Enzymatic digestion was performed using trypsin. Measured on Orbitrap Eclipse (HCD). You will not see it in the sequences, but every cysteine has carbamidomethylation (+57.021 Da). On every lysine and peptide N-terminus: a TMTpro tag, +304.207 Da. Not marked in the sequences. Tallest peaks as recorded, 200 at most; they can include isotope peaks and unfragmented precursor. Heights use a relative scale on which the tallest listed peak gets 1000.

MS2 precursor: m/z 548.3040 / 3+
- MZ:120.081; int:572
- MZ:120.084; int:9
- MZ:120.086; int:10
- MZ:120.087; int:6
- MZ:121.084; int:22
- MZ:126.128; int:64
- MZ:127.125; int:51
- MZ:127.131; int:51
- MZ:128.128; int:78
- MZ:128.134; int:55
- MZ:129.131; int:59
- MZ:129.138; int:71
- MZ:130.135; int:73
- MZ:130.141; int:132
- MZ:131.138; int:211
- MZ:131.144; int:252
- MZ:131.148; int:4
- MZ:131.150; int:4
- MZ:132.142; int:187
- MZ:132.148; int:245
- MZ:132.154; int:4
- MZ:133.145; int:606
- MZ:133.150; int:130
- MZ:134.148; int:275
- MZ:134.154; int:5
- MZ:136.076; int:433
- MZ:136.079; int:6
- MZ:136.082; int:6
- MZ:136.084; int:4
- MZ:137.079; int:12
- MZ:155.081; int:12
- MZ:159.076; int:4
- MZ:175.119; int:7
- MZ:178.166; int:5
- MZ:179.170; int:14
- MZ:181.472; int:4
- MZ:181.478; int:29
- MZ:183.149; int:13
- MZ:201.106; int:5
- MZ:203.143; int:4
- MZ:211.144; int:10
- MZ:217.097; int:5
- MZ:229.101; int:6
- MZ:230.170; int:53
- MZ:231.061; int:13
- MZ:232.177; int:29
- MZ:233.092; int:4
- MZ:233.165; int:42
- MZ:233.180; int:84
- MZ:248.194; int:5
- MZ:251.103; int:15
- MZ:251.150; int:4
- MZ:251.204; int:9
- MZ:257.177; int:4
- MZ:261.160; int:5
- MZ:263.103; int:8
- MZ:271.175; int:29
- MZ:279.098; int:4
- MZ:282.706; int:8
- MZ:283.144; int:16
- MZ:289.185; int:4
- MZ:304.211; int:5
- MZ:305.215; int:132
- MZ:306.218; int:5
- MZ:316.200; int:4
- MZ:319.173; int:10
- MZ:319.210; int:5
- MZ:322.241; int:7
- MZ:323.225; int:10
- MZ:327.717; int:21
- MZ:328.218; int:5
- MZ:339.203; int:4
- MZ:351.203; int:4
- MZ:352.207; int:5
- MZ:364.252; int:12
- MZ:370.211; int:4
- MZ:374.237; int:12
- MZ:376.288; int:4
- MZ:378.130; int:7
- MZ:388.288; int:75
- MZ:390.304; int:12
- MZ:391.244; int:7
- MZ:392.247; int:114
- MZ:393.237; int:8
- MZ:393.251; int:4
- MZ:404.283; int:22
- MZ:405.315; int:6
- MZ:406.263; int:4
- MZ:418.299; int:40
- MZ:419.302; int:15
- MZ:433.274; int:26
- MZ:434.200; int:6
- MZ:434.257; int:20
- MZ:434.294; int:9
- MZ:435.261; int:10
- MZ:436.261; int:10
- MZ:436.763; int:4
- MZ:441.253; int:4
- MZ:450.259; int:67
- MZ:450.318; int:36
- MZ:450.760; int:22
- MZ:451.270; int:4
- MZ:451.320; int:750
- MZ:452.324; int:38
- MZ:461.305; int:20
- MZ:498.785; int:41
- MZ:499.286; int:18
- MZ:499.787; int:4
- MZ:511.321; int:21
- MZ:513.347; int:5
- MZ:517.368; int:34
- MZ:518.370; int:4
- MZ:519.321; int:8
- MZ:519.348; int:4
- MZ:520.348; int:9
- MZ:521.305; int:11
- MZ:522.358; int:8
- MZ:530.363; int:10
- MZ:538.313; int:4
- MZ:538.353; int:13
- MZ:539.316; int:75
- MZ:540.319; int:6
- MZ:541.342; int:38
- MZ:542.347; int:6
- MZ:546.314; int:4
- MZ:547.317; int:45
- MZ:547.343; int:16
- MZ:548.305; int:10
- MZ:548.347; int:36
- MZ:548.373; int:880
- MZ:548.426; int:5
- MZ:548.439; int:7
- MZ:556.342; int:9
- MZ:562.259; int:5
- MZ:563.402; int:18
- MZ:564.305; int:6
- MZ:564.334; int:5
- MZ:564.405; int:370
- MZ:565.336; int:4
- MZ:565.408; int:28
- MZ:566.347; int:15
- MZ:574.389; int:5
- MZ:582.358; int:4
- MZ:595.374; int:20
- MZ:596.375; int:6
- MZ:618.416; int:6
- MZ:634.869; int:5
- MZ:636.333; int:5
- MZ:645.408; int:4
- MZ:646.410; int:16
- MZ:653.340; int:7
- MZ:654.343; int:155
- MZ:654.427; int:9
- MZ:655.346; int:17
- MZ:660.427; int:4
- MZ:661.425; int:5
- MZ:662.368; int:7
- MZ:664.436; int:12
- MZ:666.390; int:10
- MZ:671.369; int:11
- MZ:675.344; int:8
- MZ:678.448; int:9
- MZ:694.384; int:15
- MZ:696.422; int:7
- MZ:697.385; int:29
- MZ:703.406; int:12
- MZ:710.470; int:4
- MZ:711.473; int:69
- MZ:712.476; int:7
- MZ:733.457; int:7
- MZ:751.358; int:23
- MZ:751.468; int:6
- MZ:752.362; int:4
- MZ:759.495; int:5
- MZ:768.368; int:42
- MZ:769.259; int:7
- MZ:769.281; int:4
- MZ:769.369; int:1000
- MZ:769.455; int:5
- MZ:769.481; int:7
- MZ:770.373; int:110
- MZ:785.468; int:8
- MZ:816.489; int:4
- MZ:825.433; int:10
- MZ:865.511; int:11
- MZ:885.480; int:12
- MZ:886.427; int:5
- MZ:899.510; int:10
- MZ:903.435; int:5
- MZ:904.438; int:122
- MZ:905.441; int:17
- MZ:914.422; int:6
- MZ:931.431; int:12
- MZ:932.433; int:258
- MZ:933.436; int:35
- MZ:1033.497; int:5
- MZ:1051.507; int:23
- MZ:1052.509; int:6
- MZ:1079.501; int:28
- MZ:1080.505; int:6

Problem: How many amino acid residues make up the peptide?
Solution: 8 residues.

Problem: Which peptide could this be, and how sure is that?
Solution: SFDDYFLK (0.99)

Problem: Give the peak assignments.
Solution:
  120.081 immonium F
  126.128 tag reporter
  127.125 tag reporter
  127.131 tag reporter
  128.128 tag reporter
  128.134 tag reporter
  129.131 tag reporter
  129.138 tag reporter
  130.135 tag reporter
  130.141 tag reporter
  131.138 tag reporter
  131.144 tag reporter
  131.148 tag reporter
  131.150 tag reporter
  132.142 tag reporter
  132.148 tag reporter
  132.154 tag reporter
  133.145 tag reporter
  133.150 tag reporter
  134.148 tag reporter
  134.154 tag reporter
  136.076 immonium Y
  231.061 internal DD
  233.165 internal FL-CO
  251.103 internal DY-CO
  261.160 internal FL
  263.103 internal FD
  279.098 internal DY
  282.706 y2^2
  305.215 whole tag
  306.218 whole tag 13C
  364.252 a1
  378.130 internal FDD
  392.247 b1
  393.251 b1 13C
  434.294 y1-NH3
  451.320 y1
  452.324 y1 13C
  511.321 a2
  521.305 b2-H2O
  539.316 b2
  540.319 b2 13C
  548.305 precursor^3
  564.405 y2
  565.408 y2 13C
  636.333 b3-H2O
  654.343 b3
  655.346 b3 13C
  711.473 y3
  712.476 y3 13C
  751.358 b4-H2O
  752.362 b4-H2O 13C
  769.369 b4
  770.373 b4 13C
  904.438 a5
  905.441 a5 13C
  914.422 b5-H2O
  932.433 b5
  933.436 b5 13C
  1051.507 a6
  1052.509 a6 13C
  1079.501 b6
  1080.505 b6 13C

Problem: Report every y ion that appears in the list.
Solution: y1, y2 and y3.